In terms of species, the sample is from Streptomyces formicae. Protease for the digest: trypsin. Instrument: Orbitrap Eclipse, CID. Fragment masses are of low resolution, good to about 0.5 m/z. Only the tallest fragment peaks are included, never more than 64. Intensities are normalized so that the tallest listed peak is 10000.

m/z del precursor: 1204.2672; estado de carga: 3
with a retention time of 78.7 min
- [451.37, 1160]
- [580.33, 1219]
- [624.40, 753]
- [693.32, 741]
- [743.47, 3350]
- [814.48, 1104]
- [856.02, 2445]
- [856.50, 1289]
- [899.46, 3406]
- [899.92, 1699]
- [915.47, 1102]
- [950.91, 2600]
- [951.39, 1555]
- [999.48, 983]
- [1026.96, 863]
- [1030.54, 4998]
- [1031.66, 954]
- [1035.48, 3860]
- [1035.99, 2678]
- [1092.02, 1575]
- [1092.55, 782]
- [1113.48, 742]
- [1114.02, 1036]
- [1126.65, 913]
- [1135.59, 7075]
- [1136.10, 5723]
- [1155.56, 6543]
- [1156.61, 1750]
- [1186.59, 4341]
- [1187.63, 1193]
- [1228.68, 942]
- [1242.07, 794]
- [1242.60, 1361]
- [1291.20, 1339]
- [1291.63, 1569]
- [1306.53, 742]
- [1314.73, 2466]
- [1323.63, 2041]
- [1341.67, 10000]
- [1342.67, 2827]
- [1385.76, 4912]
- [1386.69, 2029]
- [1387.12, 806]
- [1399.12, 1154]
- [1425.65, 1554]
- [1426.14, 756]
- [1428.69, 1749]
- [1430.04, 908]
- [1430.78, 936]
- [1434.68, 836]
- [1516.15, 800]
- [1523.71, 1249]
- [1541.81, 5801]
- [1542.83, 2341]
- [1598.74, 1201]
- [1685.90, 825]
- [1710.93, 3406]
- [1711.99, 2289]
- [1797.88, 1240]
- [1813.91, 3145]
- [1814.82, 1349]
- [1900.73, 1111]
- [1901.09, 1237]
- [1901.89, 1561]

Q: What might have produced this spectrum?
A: [+304.2071]-GFDGASC[+57.0215]GVSVSIGSQSPDIAQGVDTAYEK[+304.2071], probability 0.99

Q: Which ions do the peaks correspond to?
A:
451.37,y1+ +K[+304.2071]
580.33,y2+ +E
743.47,y3+ +Y
814.48,y4+ +A
915.47,y5+ +T
1030.54,y6+ +D
1186.59,y8+ +GV
1314.73,y9+ +Q
1385.76,y10+ +A
693.32,y10++
1710.93,y13+ +PDI
856.02,y13++
1797.88,y14+ +S
899.46,y14++
1035.48,y17++ +GSQ
1092.02,y18++ +I
1135.59,y19++ +S
1228.68,y21++ +SV
1306.53,y23++ +GV
1387.12,y24++ +C[+57.0215]
1430.04,y25++ +S
624.40,b3+ +[+304.2071]-GFD
999.48,b7+
1155.56,b9+ +GV
1242.60,b10+ +S
1341.67,b11+ +V
1428.69,b12+ +S
1541.81,b13+ +I
1598.74,b14+ +G
1685.90,b15+ +S
1813.91,b16+ +Q
950.91,b17++ +S
1114.02,b20++ +PDI
1242.07,b23++ +AQG
1291.63,b24++ +V
1399.12,b26++ +DT
1434.68,b27++ +A
1516.15,b28++ +Y
1126.65,y19-H2O++
1323.63,b11-H2O+
1523.71,b13-H2O+
1425.65,b27-H2O++
1031.66,y6+ isotope
1156.61,b9+ isotope
1187.63,y8+ isotope
1342.67,b11+ isotope
1542.83,b13+ isotope
1711.99,y13+ isotope
1814.82,b16+ isotope

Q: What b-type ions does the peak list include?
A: b3, b7, b9, b10, b11, b12, b13, b14, b15, b16, b17, b20, b23, b24, b26, b27 and b28.

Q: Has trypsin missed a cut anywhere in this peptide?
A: Missed sites: 0.